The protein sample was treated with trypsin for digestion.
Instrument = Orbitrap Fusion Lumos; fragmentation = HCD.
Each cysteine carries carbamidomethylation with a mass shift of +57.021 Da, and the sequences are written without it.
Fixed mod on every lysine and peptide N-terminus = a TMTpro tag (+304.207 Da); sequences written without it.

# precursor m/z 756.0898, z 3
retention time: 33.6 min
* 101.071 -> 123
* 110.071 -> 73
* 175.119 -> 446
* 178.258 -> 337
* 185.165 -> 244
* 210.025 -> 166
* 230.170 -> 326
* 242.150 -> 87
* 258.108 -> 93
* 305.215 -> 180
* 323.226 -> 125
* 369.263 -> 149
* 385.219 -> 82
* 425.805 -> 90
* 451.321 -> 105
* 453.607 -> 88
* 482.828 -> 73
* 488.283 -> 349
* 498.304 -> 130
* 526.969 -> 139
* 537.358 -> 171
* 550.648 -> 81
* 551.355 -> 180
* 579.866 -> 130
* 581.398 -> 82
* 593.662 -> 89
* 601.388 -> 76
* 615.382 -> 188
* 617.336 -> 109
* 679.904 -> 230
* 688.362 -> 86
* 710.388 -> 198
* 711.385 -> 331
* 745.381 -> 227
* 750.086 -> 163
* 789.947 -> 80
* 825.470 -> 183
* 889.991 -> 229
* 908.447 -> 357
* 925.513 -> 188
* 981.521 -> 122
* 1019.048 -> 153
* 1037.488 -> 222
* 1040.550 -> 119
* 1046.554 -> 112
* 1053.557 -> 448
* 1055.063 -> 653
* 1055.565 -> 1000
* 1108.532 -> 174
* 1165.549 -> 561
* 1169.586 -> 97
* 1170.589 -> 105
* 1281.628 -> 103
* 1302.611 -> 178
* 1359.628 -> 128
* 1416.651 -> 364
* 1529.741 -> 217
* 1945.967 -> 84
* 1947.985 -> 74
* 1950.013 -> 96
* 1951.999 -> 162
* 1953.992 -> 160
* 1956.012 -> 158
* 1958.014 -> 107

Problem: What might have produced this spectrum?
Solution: KIGGHGAEYGAEALER
Estimated confidence: 0.99
Runners-up: none

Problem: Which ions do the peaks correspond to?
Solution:
  175.12 y1 +R
  488.28 y4 +ALE
  617.34 y5 +E
  688.36 y6 +A
  745.38 y7 +G
  908.45 y8 +Y
  1037.49 y9 +E
  1108.53 y10 +A
  1165.55 y11 +G
  1302.61 y12 +H
  1359.63 y13 +G
  1416.65 y14 +G
  1529.74 y15 +I
  369.26 b1 2+ +K
  425.81 b2 2+ +I
  482.83 b4 2+ +GG
  551.36 b5 2+ +H
  579.87 b6 2+ +G
  615.38 b7 2+ +A
  679.90 b8 2+ +E
  789.95 b10 2+ +YG
  825.47 b11 2+ +A
  889.99 b12 2+ +E
  925.51 b13 2+ +A
  1046.55 b15 2+ +LE
  750.09 p-H2O 3+
  258.11 internal GAE
  110.07 immonium H
  305.22 intact tag

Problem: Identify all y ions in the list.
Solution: y1, y4, y5, y6, y7, y8, y9, y10, y11, y12, y13, y14 and y15.

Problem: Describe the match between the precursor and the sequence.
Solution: From the calculated m/z, 756.0860, an error of +5.0 ppm follows.

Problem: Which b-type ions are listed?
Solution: b1, b2, b4, b5, b6, b7, b8, b10, b11, b12, b13 and b15.

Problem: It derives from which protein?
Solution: Hemoglobin subunit alpha (Hba, P01942), residues 17 to 32; it is shared, with other genes numbering 6.